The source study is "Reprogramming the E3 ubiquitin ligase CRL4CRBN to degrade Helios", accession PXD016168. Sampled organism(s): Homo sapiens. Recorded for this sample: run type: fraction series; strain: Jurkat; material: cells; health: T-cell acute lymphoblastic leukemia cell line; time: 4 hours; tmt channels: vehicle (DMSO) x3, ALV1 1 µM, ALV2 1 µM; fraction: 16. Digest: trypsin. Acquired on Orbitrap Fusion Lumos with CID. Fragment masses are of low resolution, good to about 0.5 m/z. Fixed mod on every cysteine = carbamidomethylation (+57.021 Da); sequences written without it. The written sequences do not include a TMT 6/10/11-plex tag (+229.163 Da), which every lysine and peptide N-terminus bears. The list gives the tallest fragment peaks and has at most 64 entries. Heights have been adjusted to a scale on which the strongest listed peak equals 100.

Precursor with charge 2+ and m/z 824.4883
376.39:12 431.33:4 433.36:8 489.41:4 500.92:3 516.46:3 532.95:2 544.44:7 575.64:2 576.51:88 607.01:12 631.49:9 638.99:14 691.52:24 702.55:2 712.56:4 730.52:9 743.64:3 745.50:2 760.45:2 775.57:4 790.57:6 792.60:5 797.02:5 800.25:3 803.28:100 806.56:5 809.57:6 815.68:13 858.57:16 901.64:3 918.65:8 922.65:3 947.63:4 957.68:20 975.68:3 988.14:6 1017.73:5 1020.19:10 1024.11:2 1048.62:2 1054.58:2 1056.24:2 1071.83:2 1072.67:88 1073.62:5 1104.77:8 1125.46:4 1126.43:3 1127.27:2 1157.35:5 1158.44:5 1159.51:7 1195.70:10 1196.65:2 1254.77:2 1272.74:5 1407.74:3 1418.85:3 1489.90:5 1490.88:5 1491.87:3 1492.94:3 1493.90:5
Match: GGSISVQVN[+0.9840]SIK
Assignment confidence: confident, 99%
Close rivals: none
PTMs: deamidation on N9
Formula: C66[13C]8H128N16[15N]2O23
Calculated mass: 1646.9609 Da
Error: +0.7 ppm
Share of listed intensity explained: 56%
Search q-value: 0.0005
Protein's organism: Homo sapiens
Order not fixed by the main ion series: G1-S3
Fragment annotation: y3 (576.51); b9 (1072.67); y4 (691.52); b8 (957.68); b7 (858.57); parent-H2O^2+ (815.68); y1 (376.39); b6 (730.52); b5 (631.49); y6 (918.65); y8 (1104.77); b4 (544.44); y5 (790.57); b11 (1272.74); y7 (1017.73); b9 iso1 (1073.62); b3 (431.33); y2 (489.41); b6-H2O (712.56); a4 (516.46); y6-NH3 (901.64); a6 (702.55); b11-H2O (1254.77); b9-H2O (1054.58)